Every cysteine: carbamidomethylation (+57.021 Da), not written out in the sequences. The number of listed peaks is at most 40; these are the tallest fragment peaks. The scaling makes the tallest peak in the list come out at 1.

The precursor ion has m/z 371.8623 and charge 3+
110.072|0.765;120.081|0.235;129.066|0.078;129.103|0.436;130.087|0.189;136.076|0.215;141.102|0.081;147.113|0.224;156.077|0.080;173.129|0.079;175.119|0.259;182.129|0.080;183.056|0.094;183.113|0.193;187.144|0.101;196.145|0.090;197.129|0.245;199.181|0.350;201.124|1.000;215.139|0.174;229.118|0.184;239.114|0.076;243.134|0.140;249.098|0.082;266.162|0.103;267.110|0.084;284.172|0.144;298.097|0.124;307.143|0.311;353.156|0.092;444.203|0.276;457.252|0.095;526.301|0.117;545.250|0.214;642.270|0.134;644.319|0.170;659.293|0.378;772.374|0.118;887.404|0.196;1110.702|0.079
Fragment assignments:
147.113,y(1)
307.143,y(2)
444.203,y(3)
545.250,y(4)
659.293,y(5)
772.374,y(6)
887.404,y(7)
129.103,y(1)-H2O
130.087,y(1)-NH3
642.270,y(5)-NH3
199.181,a(2)
353.156,internal-NTH
110.072,imm H
First choice: IIDINTHCK [firm, 99%]
Mods: only the fixed ones
Molecular formula: C47H80N14O15S
Theoretical neutral mass: 1112.5648 Da
Source protein: Inactive peptidyl-prolyl cis-trans isomerase shutdown-like (LOC118281005, A0A9R0E1A0)
Residues: 270-278
Precursor neutral mass: 1112.565 Da
Residues the ladder does not order: none

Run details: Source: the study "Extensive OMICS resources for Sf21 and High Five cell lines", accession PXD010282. The study covers Spodoptera frugiperda and Trichoplusia ni. Sample details: strain: Sf21; material: cells; extract: tryptic peptides, high pH reversed-phase prefractionated; method: MaxQuant Andromeda peak list, HCD FTMS. The peptides come from proteins digested with trypsin. Processing: isotope clusters collapsed and converted to charge 1; other peaks left as measured.